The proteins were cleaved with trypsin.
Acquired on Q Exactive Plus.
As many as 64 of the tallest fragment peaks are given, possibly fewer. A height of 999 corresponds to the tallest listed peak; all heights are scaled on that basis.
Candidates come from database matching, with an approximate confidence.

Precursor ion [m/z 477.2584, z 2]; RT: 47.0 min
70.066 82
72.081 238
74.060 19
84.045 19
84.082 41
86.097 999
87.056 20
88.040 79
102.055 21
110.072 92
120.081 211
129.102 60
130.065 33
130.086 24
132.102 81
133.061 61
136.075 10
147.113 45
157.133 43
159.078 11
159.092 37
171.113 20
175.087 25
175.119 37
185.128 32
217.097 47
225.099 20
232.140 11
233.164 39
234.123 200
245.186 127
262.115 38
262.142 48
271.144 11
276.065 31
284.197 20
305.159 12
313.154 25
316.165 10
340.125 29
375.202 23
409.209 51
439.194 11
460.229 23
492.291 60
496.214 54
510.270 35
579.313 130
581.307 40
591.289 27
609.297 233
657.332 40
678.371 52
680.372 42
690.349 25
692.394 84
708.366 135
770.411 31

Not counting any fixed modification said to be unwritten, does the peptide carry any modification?
Modifications to report: none.

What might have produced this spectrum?
NFIGLFDK [very strong]

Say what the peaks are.
84.082 imm. K-NH3
86.097 imm. L/I
87.056 a1
88.040 imm. D
120.081 imm. F
129.102 y1-H2O
130.086 y1-NH3
147.113 y1
171.113 int. IG
234.123 a2
262.115 b2
262.142 y2
284.197 int. IGL
375.202 b3
409.209 y3
579.313 y5
692.394 y6
Probable co-eluting peptide: HSDVGLVLL/2 at m/z 476.78, with y1 132.102, b2 225.099, y2 245.186, b3 340.125, b4 439.194, b5 496.214, b6 609.297, b7 708.366